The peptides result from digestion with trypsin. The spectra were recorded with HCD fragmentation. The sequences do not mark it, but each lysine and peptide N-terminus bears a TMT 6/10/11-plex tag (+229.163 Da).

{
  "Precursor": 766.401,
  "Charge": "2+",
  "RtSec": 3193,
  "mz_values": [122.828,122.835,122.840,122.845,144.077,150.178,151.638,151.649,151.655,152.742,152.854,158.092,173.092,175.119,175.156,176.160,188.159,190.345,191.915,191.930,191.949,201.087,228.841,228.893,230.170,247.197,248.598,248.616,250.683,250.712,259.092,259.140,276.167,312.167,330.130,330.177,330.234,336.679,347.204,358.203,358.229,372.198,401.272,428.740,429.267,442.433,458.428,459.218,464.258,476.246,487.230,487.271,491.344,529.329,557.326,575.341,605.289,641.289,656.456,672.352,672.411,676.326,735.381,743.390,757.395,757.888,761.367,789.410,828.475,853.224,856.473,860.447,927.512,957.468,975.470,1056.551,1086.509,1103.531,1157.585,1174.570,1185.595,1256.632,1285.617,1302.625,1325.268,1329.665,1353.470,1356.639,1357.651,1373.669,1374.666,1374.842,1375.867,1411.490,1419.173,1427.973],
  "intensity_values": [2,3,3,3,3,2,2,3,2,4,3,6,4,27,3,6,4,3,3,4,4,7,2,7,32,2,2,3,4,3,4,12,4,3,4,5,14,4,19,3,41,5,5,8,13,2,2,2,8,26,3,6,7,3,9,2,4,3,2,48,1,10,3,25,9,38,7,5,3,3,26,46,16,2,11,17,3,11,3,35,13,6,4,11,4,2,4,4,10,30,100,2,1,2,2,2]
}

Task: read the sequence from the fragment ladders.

The neutral mass is 1530.787 Da for the 2+ precursor at m/z 766.401.

Start at 19.018 (water plus a proton) and follow the y series from the C-terminus:
y1 175.119: +156.101 = R
y2 276.167: +101.048 = T
y3 347.204: +71.037 = A
y4 476.246: +129.042 = E
y5 605.289: +129.043 = E
y6 676.326: +71.037 = A
y7 789.410: +113.084 = L/I
y8 860.447: +71.037 = A
y9 975.470: +115.023 = D
y10 1103.531: +128.061 = Q
y11 1174.570: +71.039 = A
How far from the last y ion to MH+? 357.22 = Q with the terminal +229.16

The b-ion series, read from the N-terminus, with a start of 1.007 (one proton):
b1 358.229: +357.222 = Q with the terminal +229.16
b2 429.267: +71.038 = A
b3 557.326: +128.059 = Q
b4 672.352: +115.026 = D
b5 743.390: +71.038 = A
b6 856.473: +113.083 = L/I
b7 927.512: +71.039 = A
b8 1056.551: +129.039 = E
b9 1185.595: +129.044 = E
b10 1256.632: +71.037 = A
Gap from the last b ion to MH+ - H2O: 257.15 = tentatively R + T, order unknown

Calculated mass 1530.784 Da; matched peptide QAQDAIAEEATR. These steps cannot tell L from I.

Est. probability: 99%
Fragment assignments: {"b_4": 672.352, "y_8": 860.447, "b_1": 358.229, "parent-NH3^2+": 757.888, "y_11": 1174.570, "whole tag": 230.170, "y_1": 175.119, "y_4": 476.246, "b_6": 856.473, "b_5": 743.390, "y_3": 347.204, "b_8": 1056.551, "b_7": 927.512, "a_1": 330.234, "b_2": 429.267, "b_9": 1185.595, "y_2-NH3": 259.140, "y_9": 975.470, "y_10": 1103.531, "y_6": 676.326, "parent-H2O^2+": 757.395, "b_3": 557.326, "int. AE": 201.087, "y_1-NH3": 158.092, "b_10": 1256.632, "a_2": 401.272, "y_3-NH3": 330.177, "y_7": 789.410, "int. AT": 173.092, "int. AEE": 330.130, "y_5": 605.289, "int. EE": 259.092, "y_2": 276.167, "a_6": 828.475, "y_10-NH3": 1086.509, "a_3": 529.329, "y_4-NH3": 459.218, "y_9-H2O": 957.468}